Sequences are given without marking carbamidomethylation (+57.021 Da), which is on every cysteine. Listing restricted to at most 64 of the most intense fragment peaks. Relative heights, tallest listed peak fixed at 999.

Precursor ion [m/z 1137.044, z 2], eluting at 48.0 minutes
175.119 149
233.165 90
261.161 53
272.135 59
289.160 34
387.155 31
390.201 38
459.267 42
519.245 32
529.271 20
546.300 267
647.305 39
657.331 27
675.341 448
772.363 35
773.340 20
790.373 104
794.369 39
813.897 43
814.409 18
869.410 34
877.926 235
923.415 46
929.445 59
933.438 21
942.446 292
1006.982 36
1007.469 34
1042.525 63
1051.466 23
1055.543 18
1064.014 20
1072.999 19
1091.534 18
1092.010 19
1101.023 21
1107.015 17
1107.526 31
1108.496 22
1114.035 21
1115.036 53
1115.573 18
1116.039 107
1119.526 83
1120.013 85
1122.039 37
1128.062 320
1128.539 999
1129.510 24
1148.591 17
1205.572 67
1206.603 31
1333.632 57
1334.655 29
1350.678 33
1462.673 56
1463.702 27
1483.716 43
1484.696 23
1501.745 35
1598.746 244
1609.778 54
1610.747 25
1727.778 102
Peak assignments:
mz,ion
175.119,y(1)
233.165,a(2)
261.161,b(2)
272.135,y(2)-NH3
289.160,y(2)
390.201,b(3)
459.267,y(4)
519.245,b(4)
529.271,y(5)-NH3
546.300,y(5)
647.305,b(5)
657.331,y(6)-H2O
675.341,y(6)
772.363,y(7)-H2O
773.340,y(7)-NH3
790.373,y(7)
794.369,b(6)
813.897,y(13)^2
869.410,y(14)-NH3^2
877.926,y(14)^2
923.415,b(7)
929.445,y(8)-NH3
933.438,y(15)-H2O^2
942.446,y(15)^2
1006.982,y(16)^2
1042.525,y(9)-NH3
1051.466,b(8)
1128.539,precursor-NH3^2
1333.632,y(11)-NH3
1350.678,y(11)
1462.673,y(12)-NH3
1483.716,b(11)
1598.746,b(12)
1609.778,y(13)-NH3
1727.778,b(13)
Best hit: FIEEQFEQYLRDESGLNR
Certainty: confident, 99%
Modified residues: none
Share of listed intensity explained: 76%
Order not fixed by the main ion series: F1-I2, Y9-R11, G15-L16

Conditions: Experimental condition: run type: standard. Precursor fragmentation: HCD. Source: synthetic peptides.